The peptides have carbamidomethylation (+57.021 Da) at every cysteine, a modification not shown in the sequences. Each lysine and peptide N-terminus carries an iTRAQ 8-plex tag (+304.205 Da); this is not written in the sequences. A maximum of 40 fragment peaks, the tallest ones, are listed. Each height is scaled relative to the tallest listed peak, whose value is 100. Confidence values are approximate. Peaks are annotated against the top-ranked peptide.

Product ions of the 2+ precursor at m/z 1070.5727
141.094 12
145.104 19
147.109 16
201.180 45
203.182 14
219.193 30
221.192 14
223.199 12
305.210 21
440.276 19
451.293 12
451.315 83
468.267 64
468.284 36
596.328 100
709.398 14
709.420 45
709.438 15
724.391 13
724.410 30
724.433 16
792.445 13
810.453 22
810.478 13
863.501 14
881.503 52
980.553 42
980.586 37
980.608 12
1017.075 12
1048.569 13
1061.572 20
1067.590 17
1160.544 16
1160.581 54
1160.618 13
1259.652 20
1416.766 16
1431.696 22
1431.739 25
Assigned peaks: b2 (596.328), y1 (451.315), y8 (1160.581), b5 (881.503), b3 (709.420), b6 (980.586), b1 (468.284), y4 (724.410), y11 (1431.739), y9 (1259.652), prec-H2O++ (1061.572), a1 (440.276), b7 (1067.590), b5-H2O (863.501), b4-H2O (792.445), b4 (810.478)
Rank 1: YQITAVSFSDASDK (0.99)
PTMs: only the fixed ones | Monoisotopic mass: 2139.1309 Da | Error: -0.0 ppm | Bonds covered: 9 of 13 | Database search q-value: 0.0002 | From protein: Uncharacterized protein (Ahy_A06g029105, A0A445CSB3) | Measured neutral mass: 2139.131 Da | Residues the ladder does not order: F8-D10, A11-D13

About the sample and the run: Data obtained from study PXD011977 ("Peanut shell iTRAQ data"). In terms of species, the sample is from Arachis hypogaea. Conditions of this sample: run type: fraction series; material: shell; extract: high-pH reversed-phase peptide fraction; itraq channels: mixed treatment conditions. Proteolytic enzyme: trypsin. Tandem mass spectra were obtained on TripleTOF 5600.